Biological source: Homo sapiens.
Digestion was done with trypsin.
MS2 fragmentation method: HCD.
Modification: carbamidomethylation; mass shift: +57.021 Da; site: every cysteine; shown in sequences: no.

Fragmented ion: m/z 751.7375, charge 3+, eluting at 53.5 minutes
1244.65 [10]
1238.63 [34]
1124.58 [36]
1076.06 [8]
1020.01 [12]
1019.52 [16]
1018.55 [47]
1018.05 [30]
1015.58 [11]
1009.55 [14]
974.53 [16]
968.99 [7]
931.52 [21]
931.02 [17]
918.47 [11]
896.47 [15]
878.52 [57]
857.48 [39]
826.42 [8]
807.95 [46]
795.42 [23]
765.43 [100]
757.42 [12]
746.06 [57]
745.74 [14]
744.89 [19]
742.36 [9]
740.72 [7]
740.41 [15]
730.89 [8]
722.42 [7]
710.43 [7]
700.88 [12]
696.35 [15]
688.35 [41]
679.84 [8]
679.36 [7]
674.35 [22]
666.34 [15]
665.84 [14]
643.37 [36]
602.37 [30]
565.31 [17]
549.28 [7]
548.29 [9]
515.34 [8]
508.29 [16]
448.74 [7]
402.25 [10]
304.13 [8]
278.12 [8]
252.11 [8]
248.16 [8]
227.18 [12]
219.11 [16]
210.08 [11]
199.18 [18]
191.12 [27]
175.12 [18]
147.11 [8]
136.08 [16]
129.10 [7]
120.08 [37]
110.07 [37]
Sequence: RAFSSFVTLDNHLYSLGGLR, 99%
PTMs: none; Theoretical neutral mass: 2252.1702 Da; Bond coverage: 13 of 19; Protein's organism: Homo sapiens; Precursor neutral mass: 2252.191 Da; Order not shown by the fragments: R1-S5, G17-L19
Marked peaks:
110.07	immonium H
120.08	immonium F
136.08	immonium Y
175.12	y1
191.12	internal AF-CO
219.11	internal AF
252.11	internal NH
402.25	y4
448.74	b8 2+
508.29	y9 2+
515.34	y5
549.28	b5
565.31	y10 2+
602.37	y6
679.84	b12-NH3 2+
688.35	b12 2+
696.35	b6
744.89	b13 2+
745.74	prec-H2O 3+
746.06	prec-NH3 3+
765.43	y7
795.42	b7
826.42	b14 2+
878.52	y8
896.47	b8
1009.55	b9
1015.58	y9
1124.58	b10
1238.63	b11
1244.65	y11